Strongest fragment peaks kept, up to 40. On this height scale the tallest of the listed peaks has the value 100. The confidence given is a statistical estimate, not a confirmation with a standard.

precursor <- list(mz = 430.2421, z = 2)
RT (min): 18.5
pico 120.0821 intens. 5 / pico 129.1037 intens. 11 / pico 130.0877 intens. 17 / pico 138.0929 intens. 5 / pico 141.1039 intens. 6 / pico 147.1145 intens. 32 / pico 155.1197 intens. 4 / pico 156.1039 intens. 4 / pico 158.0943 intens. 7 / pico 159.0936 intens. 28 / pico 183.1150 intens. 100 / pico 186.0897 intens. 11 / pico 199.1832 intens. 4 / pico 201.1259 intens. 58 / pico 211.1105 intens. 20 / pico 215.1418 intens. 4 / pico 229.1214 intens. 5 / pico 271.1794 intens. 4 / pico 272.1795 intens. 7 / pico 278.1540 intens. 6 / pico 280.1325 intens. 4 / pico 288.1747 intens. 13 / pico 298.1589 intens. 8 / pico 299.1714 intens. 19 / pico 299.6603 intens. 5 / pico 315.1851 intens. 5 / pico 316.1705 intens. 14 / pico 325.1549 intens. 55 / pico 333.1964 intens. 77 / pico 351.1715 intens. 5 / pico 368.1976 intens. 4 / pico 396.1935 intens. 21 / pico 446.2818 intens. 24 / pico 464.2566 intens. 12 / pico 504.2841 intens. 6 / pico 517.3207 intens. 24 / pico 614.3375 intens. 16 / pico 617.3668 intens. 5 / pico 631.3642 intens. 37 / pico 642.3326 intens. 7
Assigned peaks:
y1 147.11
y2 333.20
y3 446.28
y4 517.32
y5 631.36
b2 229.12
y1-H2O 129.10
y1-NH3 130.09
y2-H2O 315.19
y2-NH3 316.17
y5-NH3 614.34
b2-H2O 211.11
b3-H2O 325.15
b4-H2O 396.19
a2 201.13
int(NA-CO) 158.09
int(NA) 186.09
imm W 159.09
Candidates:
#1 EVNALWK | 99%
Modified residues: none | Calculated monoisotopic mass: 858.4600 Da | Order not fixed by the main ion series: E1-V2

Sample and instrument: Protease for the digest: trypsin. Spectra from Orbitrap Fusion, fragmentation method HCD.